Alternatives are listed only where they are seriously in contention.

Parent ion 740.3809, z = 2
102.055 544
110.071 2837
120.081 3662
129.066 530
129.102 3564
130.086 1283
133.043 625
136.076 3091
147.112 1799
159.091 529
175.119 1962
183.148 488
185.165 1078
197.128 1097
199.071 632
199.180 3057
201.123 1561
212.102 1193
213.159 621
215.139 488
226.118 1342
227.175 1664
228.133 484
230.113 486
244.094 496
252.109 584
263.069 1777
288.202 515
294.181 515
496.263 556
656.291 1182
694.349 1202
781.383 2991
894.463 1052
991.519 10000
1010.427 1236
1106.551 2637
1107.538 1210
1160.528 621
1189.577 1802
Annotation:
y1 175.119
y2 288.202
y5 694.349
y6 781.383
y7 894.463
y8 991.519
y8 2+ 496.263
y9 1106.551
b2 227.175
y10-CH4SO 1189.577
a2 199.180
int. LS 201.123
int. NE 244.094
int. M[+15.9949]D 263.069
E immonium 102.055
Y immonium 136.076
Leading candidate: IIM[+15.9949]DPLSYNEIR
Posterior probability: 0.99
Molecular formula: C65H106N16O21S
Precursor error: +2.2 ppm
Bonds covered: 8 of 11
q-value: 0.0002
Protein: CTNNA (MEDL_25726, A0A8S3RZT4)
Order not fixed by the main ion series: Y8-E10

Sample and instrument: The sample is from Mytilus edulis. Proteolytic enzyme: trypsin. Spectra from Q Exactive.